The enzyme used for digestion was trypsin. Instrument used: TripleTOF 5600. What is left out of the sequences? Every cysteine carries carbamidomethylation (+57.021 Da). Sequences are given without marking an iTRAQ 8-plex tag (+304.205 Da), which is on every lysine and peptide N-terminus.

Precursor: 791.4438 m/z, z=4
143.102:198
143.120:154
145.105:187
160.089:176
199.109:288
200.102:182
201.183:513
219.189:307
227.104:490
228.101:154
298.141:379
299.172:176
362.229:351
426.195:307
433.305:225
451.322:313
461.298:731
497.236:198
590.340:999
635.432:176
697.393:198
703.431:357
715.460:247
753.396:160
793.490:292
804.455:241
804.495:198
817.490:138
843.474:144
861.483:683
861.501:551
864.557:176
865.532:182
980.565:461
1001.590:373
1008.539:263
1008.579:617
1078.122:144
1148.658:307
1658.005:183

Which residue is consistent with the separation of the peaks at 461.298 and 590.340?
The distance between the peaks is 129.042, which fits the residue mass of glutamate (E), 129.043.

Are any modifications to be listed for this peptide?
No modification to report.

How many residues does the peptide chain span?
Residues: 25.

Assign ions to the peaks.
451.322 = y1; 635.432 = y3; 864.557 = y6; 1001.590 = y7; 1148.658 = y8; 865.532 = y14 2+; 1078.122 = y18 2+; 362.229 = b1; 461.298 = b2; 590.340 = b3; 703.431 = b4; 861.501 = b6; 1008.579 = b7; 843.474 = b6-H2O; 433.305 = a2; 199.109 = int PE-CO; 200.102 = int AQ; 227.104 = int PE; 298.141 = int PEA; 299.172 = int GLQ; 497.236 = int PEAQA

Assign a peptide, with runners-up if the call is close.
* GVEITGFPEAQALGLQVFHAGTALK (almost certain)

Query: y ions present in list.
y1, y3, y6, y7, y8, y14 and y18.

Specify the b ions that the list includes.
b1, b2, b3, b4, b6 and b7.

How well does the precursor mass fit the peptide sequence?
Calculation gives m/z 791.4497, hence an error of -7.5 ppm.

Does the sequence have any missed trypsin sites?
No missed sites.